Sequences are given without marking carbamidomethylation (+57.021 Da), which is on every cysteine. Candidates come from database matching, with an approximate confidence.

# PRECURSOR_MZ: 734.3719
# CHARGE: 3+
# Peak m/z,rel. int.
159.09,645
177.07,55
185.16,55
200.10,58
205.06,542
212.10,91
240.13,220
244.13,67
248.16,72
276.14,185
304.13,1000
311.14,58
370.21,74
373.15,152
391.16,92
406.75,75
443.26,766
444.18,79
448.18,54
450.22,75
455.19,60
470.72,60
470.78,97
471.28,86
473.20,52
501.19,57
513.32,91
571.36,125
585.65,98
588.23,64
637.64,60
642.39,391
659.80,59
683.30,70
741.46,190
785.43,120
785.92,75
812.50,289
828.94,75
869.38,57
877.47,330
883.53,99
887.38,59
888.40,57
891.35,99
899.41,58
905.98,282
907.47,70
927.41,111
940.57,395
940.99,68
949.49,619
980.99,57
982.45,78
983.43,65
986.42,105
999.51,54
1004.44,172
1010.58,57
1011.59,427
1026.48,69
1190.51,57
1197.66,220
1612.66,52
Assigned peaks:
imm(W)	159.09
a2	177.07
int QA	200.10
b2	205.06
b3-CH4SO	240.13
int GVS	244.13
a3	276.14
b3	304.13
b4-H2O	373.15
b4	391.16
y8^2	406.75
y4	443.26
int PSGSD	444.18
b5	448.18
y10^2	470.78
y10^2 isotope	471.28
y5	571.36
y6	642.39
y7	741.46
y16^2	785.43
y8	812.50
y17^2	828.94
y18^2	877.47
y9	883.53
b10	891.35
y19^2	905.98
y10	940.57
y20-NH3^2	940.99
y20^2	949.49
b11-H2O	986.42
b11	1004.44
y11	1011.59
b12	1190.51
y12	1197.66
Peptide matches: {"M(ox)GVSGPSGSDLWAGAAVAKPQAK": 0.99}
PTMs: oxidation on M1 | Chemical formula: C95H153N27O31S | Calculated mass: 2200.0947 Da | Mass error: -0.4 ppm | Share of listed intensity explained: 80% | Source protein: PAS domain-containing serine/threonine-protein kinase (PASK, Q96RG2) | Location: 576-598 | Precursor neutral mass: 2200.094 Da

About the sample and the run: The sample derives from Homo sapiens. The instrument used was Q Exactive.